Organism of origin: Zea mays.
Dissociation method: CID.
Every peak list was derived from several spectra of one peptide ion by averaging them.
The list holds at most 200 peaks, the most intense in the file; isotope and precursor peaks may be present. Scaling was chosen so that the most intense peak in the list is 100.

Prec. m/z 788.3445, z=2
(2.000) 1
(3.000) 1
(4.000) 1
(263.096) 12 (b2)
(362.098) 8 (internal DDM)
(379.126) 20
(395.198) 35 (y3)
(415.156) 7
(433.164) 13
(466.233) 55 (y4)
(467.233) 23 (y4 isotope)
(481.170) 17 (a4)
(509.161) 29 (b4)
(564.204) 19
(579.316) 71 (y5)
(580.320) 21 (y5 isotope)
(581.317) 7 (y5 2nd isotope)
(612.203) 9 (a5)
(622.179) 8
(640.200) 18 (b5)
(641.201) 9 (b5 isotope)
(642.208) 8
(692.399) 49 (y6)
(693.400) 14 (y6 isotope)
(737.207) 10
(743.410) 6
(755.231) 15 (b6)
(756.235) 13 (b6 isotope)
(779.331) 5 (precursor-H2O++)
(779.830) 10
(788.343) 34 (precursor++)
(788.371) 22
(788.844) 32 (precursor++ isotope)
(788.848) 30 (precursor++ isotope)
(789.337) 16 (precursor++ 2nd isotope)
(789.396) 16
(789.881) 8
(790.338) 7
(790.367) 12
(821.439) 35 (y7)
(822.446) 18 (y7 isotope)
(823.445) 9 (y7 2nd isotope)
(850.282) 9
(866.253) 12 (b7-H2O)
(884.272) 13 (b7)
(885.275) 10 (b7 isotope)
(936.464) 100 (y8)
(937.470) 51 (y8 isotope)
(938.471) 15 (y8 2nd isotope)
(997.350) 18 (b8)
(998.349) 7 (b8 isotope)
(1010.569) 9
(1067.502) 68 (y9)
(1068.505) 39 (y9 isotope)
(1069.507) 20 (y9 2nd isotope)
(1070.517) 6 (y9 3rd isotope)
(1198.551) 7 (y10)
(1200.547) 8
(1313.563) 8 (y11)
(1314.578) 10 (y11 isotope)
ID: FDDMMDEIIAGYR
Conf.: 99%
Lower-ranked matches: -
Mods: none
Formula: C68H102N16O23S2
Matched intensity: 83%
Bonds covered: 9 of 12
Order taken from the database: F1-D2, G11-R13